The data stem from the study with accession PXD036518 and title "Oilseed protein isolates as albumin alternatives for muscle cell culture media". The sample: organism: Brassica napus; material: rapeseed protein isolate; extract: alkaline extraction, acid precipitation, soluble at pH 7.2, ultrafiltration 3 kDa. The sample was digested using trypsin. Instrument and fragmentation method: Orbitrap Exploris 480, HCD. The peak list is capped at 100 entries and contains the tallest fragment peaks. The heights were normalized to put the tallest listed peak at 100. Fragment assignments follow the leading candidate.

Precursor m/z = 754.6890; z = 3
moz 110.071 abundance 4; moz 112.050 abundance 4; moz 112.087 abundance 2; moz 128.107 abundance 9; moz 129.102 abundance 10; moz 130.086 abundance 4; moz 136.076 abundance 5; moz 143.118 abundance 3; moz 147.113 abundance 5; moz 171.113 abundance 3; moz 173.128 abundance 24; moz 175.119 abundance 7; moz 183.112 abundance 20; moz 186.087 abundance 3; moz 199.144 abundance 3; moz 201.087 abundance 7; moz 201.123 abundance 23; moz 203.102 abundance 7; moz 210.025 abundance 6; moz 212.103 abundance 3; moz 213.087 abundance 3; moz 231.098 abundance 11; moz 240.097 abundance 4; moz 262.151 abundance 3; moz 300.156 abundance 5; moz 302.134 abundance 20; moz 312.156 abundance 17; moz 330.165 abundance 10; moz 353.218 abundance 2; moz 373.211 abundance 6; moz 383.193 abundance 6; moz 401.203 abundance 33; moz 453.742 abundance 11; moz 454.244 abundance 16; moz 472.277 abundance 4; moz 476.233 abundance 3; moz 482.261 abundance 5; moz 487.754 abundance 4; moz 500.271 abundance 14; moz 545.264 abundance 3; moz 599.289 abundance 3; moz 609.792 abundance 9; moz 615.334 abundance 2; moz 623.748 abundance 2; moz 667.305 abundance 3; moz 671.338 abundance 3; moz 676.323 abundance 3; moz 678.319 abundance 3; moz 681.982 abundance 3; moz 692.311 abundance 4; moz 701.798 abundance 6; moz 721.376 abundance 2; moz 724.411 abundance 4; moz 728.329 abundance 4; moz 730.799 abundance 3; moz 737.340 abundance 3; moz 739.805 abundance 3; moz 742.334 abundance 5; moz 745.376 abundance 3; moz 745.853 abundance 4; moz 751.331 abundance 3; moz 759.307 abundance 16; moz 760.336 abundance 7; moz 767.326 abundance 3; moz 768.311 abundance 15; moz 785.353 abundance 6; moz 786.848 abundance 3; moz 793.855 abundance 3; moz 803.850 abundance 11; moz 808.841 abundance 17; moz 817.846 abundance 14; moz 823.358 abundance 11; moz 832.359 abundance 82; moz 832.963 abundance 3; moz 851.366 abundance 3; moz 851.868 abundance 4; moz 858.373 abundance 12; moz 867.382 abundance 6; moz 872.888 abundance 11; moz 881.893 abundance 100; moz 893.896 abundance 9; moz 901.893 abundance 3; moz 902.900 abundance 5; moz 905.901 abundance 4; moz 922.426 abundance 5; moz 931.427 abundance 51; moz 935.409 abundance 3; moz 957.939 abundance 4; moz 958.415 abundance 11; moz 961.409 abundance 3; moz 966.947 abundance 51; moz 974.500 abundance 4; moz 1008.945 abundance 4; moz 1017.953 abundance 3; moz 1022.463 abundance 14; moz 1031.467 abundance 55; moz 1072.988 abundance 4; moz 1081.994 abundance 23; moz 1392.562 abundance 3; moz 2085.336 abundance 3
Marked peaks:
  147.113 y1
  476.233 y4
  974.500 y8
  487.754 y8²⁺
  545.264 y9²⁺
  609.792 y10²⁺
  667.305 y11²⁺
  760.336 y13²⁺
  803.850 y14²⁺
  832.359 y15²⁺
  881.893 y16²⁺
  931.427 y17²⁺
  966.947 y18²⁺
  1031.467 y19²⁺
  1081.994 y20²⁺
  201.123 b2
  330.165 b3
  401.203 b4
  500.271 b5
  129.102 y1-H2O
  130.086 y1-NH3
  751.331 y13-H2O²⁺
  823.358 y15-H2O²⁺
  872.888 y16-H2O²⁺
  922.426 y17-H2O²⁺
  957.939 y18-H2O²⁺
  1022.463 y19-H2O²⁺
  1072.988 y20-H2O²⁺
  183.112 b2-H2O
  312.156 b3-H2O
  383.193 b4-H2O
  482.261 b5-H2O
  173.128 a2
  373.211 a4
  472.277 a5
  143.118 int(AV-CO)
  171.113 int(AV)
  199.144 int(VV)
  201.087 int(EA)
  203.102 int(TE-CO)
  213.087 int(TE-H2O)
  231.098 int(TE)
  300.156 int(EAV)
  302.134 int(TEA)
  112.087 imm R-NH3
Proposed peptide: VTEAVVGSGEDEDRARDDVDK [0.99]
Modifications: none; Formula: C90H148N28O40; Calculated monoisotopic mass: 2261.0408 Da; Precursor mass error: +1.9 ppm; Stretches of unproven order: G9-E10, R14-D17, D18-D20